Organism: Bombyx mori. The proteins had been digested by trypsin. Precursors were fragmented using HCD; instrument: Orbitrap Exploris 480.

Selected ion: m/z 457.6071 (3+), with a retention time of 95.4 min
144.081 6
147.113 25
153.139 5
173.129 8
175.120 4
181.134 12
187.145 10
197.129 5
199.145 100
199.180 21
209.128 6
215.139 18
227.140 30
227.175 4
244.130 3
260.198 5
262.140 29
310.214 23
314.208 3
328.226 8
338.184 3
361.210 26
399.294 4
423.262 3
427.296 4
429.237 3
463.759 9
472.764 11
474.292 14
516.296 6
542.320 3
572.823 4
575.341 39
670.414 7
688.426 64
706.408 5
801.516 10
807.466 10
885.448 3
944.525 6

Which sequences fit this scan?
LLTVHTFEGLLK - 0.99

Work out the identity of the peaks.
147.113 -> y1, 187.145 -> y3++, 199.180 -> a2, 227.175 -> b2, 260.198 -> y2, 310.214 -> b3-H2O, 314.208 -> int(LTV), 328.226 -> b3, 338.184 -> int(TVH), 399.294 -> a4, 427.296 -> b4, 463.759 -> y8-H2O++, 472.764 -> y8++, 542.320 -> y5-NH3, 572.823 -> y10++, 706.408 -> y6, 807.466 -> y7, 944.525 -> y8